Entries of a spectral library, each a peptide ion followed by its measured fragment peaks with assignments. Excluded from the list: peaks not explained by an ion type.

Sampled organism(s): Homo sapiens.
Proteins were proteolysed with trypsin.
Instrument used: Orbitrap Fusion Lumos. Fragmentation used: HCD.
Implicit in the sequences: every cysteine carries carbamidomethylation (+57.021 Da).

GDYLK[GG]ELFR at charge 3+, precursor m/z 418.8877
136.075 100 (immonium Y) / 173.055 20 (b2) / 175.118 37 (y1) / 322.188 28 (y2) /
435.271 28 (y3) / 564.314 70 (y4)
Confidence: 99%

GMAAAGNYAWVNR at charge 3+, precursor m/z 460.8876
136.075 51 (immonium Y) / 143.080 10 (int AA) / 159.091 19 (immonium W) / 161.073 23 (a2) /
175.118 13 (y1) / 189.068 18 (b2) / 214.118 4 (int VN) / 235.107 5 (int YA) /
243.108 5 (int AGN) / 258.123 3 (int AW) / 260.105 11 (b3) / 272.134 9 (y2-NH3) /
279.144 9 (y4-NH3²⁺) / 289.161 14 (y2) / 331.143 3 (b4) / 335.134 4 (int GNY) /
371.204 4 (y3-NH3) / 388.230 42 (y3) / 402.182 3 (b5) / 406.174 4 (int AGNY) /
555.235 4 (b7-H2O) / 556.220 7 (b7-NH3) / 557.283 5 (y4-NH3) / 574.309 100 (y4) /
645.346 42 (y5) / 719.282 6 (b8-NH3) / 736.307 4 (b8) / 808.410 13 (y6) /
922.456 4 (y7) / 962.449 4 (y8-NH3) / 979.472 11 (y8) / 1050.507 5 (y9)
Confidence: 99%

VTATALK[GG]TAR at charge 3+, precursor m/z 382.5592
173.128 63 (a2) / 175.118 77 (y1) / 183.113 20 (b2-H2O) / 201.123 29 (b2) /
246.156 24 (y2) / 347.205 79 (y3) / 351.717 24 (y5²⁺) / 589.343 100 (y4) /
702.426 84 (y5) / 773.464 84 (y6) / 874.509 55 (y7)
Confidence: 99%